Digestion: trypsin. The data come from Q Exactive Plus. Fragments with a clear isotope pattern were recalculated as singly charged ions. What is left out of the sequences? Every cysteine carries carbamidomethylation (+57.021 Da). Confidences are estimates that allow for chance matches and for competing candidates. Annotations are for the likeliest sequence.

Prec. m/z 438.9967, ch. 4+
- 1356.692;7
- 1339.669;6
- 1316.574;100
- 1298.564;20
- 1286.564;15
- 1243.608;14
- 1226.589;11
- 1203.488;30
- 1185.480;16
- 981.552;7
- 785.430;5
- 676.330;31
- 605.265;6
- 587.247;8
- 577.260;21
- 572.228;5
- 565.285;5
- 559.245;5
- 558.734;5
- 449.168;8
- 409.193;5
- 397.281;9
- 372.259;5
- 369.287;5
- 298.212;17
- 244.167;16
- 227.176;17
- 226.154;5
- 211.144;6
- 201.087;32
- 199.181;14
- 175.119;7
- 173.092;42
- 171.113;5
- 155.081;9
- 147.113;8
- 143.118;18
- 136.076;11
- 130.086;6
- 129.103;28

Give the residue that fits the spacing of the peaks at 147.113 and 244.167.
They sit 97.054 apart, and that matches proline (P) (residue mass 97.053).

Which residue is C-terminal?
Lysine, K.

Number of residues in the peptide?
15 residues long.

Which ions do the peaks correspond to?
129.10 is y1-H2O; 130.09 is y1-NH3; 147.11 is y1; 199.18 is a2; 226.15 is y2-H2O; 227.18 is b2; 244.17 is y2; 298.21 is b3; 369.29 is a4; 372.26 is y3; 397.28 is b4; 565.29 is y9²⁺; 785.43 is y6; 1226.59 is y10-NH3; 1243.61 is y10; 1339.67 is y11-NH3; 1356.69 is y11

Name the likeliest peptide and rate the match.
* LLAVINSQEHFEKPK (confidence 99%)

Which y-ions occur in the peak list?
y1, y2, y3, y6, y9, y10 and y11.

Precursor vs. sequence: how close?
Against the calculated m/z of 438.9965, the error is +0.4 ppm.